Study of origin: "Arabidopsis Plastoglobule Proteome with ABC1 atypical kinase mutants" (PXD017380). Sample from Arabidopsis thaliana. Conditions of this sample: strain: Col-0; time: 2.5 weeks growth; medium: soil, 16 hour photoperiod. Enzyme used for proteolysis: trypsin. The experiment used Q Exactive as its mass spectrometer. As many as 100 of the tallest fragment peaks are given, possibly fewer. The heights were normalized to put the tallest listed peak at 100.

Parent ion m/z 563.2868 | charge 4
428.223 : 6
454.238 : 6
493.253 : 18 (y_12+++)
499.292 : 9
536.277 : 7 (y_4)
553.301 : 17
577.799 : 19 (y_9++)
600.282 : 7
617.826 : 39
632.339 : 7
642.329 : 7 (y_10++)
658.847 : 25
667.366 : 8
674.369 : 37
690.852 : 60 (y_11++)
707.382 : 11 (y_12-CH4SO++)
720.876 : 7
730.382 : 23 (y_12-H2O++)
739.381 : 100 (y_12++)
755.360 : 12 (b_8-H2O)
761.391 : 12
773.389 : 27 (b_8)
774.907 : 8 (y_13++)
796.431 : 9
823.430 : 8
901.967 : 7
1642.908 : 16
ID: ADSVSKNAPPEFQNTKLM(ox)TR, probability 90%
PTMs: oxidation on M18
Elemental formula: C95H156N28O33S
Theoretical neutral mass: 2249.1110 Da
Error: +3.1 ppm
Explained intensity: 57%
Bonds covered: 6 of 19
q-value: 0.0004
Organism: Arabidopsis thaliana
Observed mass: 2249.118 Da
Order taken from the database: A1-N7, F12-K16, L17-R20